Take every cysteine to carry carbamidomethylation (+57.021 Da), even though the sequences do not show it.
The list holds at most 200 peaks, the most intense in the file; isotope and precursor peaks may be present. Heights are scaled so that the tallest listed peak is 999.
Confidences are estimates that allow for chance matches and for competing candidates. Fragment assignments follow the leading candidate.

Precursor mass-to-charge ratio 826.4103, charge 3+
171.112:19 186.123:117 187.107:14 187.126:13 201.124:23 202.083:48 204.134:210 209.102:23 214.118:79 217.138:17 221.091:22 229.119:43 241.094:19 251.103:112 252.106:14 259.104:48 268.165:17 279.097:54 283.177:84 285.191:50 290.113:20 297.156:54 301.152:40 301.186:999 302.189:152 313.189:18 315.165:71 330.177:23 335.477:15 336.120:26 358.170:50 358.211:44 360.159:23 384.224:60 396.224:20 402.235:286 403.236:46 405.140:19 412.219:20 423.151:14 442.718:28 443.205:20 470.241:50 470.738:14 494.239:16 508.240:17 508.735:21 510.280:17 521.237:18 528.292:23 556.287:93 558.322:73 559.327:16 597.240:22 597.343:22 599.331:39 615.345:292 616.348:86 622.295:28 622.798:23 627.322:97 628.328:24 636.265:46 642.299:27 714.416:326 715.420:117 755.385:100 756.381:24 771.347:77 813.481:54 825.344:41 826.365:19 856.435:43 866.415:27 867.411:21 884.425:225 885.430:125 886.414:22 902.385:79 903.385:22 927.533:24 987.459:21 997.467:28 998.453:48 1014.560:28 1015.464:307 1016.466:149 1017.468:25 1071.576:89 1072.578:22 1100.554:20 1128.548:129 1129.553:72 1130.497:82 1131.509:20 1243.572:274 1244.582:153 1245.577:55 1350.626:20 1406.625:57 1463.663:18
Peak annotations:
- 204.134: y_2
- 301.186: y_3
- 402.235: y_4
- 558.322: y_6
- 615.345: y_7
- 714.416: y_8
- 813.481: y_9
- 927.533: y_10
- 1014.560: y_11
- 1071.576: y_12
- 171.112: b_2
- 556.287: b_5
- 627.322: b_6
- 755.385: b_7
- 884.425: b_8
- 442.718: b_8++
- 1015.464: b_9
- 508.240: b_9++
- 1128.548: b_10
- 1243.572: b_11
- 622.295: b_11++
- 1406.625: b_12
- 1463.663: b_13
- 186.123: y_2-H2O
- 187.107: y_2-NH3
- 283.177: y_3-H2O
- 384.224: y_4-H2O
- 597.343: y_7-H2O
- 866.415: b_8-H2O
- 997.467: b_9-H2O
- 998.453: b_9-NH3
- 528.292: a_5
- 599.331: a_6
- 856.435: a_8
- 1100.554: a_10
- 201.124: internal VT
- 202.083: internal SN
- 209.102: internal HA
- 214.118: internal NV
- 221.091: internal YG
- 229.119: internal ID
- 241.094: internal GSN-H2O
- 251.103: internal DY-CO
- 259.104: internal GSN
- 279.097: internal DY
- 301.152: internal SNV
- 313.189: internal NVV
- 315.165: internal GGVT
- 336.120: internal DYG
- 358.170: internal GSNV
- 360.159: internal MID
- 423.151: internal DYGS
- 443.205: internal GTFH
- 187.126: y_2-H2O iso1
- 252.106: internal DY-CO iso1
- 302.189: y_3 iso1
- 403.236: y_4 iso1
- 559.327: y_6 iso1
- 616.348: y_7 iso1
- 622.798: b_11++ iso1
- 628.328: b_6 iso1
- 715.420: y_8 iso1
- 867.411: b_8-H2O iso1
- 885.430: b_8 iso1
- 1016.466: b_9 iso1
- 1017.468: b_9 iso2
- 1072.578: y_12 iso1
- 1129.553: b_10 iso1
- 1244.582: b_11 iso1
- 1245.577: b_11 iso2
Proposed peptide: IGTFHAQEMIDYGSNVVGGVTPGK 99%
Mods: none; Chemical formula: C109H169N29O35S; Monoisotopic mass: 2476.2057 Da; Mass error: +1.4 ppm; Precursor neutral mass: 2476.209 Da; Stretches of unproven order: I1-G2, T3-H5, G19-V20, G23-K24

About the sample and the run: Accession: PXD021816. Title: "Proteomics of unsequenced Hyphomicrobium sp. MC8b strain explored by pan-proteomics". Species sampled: Hyphomicrobium sp. MC8b. Sample conditions: strain: MC8b; material: cells; medium: mineral minimal medium; time: exponential phase; genome: PRJEB40967. The enzyme used for digestion was trypsin. Acquisition instrument: Q Exactive HF.